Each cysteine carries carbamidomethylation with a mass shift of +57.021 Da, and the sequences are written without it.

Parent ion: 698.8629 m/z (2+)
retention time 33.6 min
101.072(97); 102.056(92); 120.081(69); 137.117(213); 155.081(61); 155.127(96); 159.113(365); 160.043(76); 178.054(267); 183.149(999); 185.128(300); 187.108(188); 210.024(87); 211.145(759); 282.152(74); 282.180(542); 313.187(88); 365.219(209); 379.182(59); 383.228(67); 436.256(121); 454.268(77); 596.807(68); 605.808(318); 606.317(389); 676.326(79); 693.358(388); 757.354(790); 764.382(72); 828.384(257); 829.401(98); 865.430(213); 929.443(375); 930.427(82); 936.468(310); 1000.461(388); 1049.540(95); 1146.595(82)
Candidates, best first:
  SVPLATAPM(ox)AEQR(+10)	high
Elemental formula: C52[13C]6H99N13[15N]4O20S
Precursor mass error: +4.1 ppm
Bonds covered: 5 of 12
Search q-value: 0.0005
From protein: Coatomer subunit gamma-1 (COPG1, Q9Y678)
Location: 578-590
Neutral mass: 1395.711 Da
Assigned peaks: 757.354: y_6, 282.180: int. PLA, 693.358: y_6-CH4SO, 929.443: y_8, 159.113: a_2, 605.808: y_11^2, 185.128: y_1, 187.108: b_2, 101.072: imm. Q, 102.056: imm. E, 313.187: y_2, 454.268: int. PLATA, 596.807: y_11-H2O^2, 383.228: int. PLAT, 379.182: y_6^2

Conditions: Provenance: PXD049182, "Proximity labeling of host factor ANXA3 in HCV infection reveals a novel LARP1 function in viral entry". Conditions of this sample: organism: Homo sapiens; hepatitis C virus; strain: Huh7.5; material: cell lysate streptavidin pull-down; extract: biotinylated proteins, streptavidin enrichment, in-gel trypsin digest. Peptides were generated by digestion with trypsin. The instrument was Q Exactive, and the fragmentation method was HCD.